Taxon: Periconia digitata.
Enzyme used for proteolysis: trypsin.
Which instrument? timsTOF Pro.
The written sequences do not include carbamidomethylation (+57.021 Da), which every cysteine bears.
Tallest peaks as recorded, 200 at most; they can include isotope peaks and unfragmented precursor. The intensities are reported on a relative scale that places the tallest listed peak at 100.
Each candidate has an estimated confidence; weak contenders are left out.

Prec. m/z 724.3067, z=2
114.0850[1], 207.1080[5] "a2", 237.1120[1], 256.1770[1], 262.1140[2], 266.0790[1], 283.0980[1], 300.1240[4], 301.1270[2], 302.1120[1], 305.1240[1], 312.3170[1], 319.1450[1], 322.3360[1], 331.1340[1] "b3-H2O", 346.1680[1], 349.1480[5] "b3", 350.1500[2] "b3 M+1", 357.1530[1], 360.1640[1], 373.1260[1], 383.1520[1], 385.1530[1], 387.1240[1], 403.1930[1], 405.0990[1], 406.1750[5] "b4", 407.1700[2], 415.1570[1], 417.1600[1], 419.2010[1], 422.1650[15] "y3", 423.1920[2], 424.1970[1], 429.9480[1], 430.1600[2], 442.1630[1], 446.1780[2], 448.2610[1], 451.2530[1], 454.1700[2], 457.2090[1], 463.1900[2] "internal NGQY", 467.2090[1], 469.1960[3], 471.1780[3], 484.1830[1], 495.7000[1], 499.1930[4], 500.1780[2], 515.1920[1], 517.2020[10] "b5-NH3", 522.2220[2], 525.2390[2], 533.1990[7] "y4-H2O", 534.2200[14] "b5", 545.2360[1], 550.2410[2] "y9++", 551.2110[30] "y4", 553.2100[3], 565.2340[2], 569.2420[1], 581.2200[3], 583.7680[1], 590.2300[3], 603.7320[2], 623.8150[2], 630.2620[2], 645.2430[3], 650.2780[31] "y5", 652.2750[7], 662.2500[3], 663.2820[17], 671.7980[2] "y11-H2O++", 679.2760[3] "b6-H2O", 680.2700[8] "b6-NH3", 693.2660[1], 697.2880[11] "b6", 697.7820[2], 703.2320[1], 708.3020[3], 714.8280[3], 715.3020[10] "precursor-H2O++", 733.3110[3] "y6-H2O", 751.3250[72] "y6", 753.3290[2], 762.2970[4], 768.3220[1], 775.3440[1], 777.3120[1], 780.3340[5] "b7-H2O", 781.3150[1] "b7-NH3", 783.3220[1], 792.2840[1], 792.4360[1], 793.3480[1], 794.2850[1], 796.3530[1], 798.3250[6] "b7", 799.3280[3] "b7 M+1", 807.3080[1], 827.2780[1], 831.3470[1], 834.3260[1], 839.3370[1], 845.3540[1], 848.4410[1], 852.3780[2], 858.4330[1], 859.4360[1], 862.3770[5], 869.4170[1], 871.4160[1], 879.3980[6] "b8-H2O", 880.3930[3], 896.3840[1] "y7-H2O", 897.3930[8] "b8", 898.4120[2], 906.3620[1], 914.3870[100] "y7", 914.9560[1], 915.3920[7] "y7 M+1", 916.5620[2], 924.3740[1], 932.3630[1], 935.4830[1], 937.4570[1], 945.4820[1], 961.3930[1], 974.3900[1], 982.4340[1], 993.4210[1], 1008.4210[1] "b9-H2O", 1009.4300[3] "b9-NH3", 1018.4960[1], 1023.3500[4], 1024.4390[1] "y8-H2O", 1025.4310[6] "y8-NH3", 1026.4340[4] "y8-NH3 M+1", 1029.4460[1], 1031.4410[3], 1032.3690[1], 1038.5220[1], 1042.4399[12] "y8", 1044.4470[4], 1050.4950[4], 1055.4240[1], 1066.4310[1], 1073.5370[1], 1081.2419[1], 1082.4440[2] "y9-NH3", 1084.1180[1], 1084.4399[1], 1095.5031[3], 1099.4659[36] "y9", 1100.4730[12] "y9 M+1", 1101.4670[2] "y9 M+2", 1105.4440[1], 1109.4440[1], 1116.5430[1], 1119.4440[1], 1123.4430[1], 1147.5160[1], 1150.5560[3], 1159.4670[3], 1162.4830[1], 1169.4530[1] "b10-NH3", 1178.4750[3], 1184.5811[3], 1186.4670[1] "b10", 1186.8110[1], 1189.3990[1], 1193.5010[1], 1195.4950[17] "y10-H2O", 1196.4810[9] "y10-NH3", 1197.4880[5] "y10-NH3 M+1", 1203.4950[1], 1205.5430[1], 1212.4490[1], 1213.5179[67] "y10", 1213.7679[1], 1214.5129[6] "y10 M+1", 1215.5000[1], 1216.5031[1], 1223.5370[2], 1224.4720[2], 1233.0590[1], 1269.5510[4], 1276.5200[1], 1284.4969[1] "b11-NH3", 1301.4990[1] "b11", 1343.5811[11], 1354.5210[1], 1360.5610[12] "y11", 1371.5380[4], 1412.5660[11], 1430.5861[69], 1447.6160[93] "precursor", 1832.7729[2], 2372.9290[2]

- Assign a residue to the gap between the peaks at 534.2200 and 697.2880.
  The residue mass of tyrosine (Y) is 163.0633, which matches the gap of 163.0680.

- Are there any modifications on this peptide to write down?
  The answer is no.

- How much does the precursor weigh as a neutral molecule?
  Evaluating 2 × (m/z − 1.00728) gives 1446.599 Da.

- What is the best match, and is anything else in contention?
  SFNGQYTVECDK (prob. 99%)

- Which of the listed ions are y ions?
  y3, y4, y5, y6, y7, y8, y9, y10 and y11.

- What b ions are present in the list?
  b3, b4, b5, b6, b7, b8, b10 and b11.

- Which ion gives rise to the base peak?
  The ion y7 gives the peak at m/z 914.3870; it corresponds to the last 7 residues (YTVECDK), charge 1+.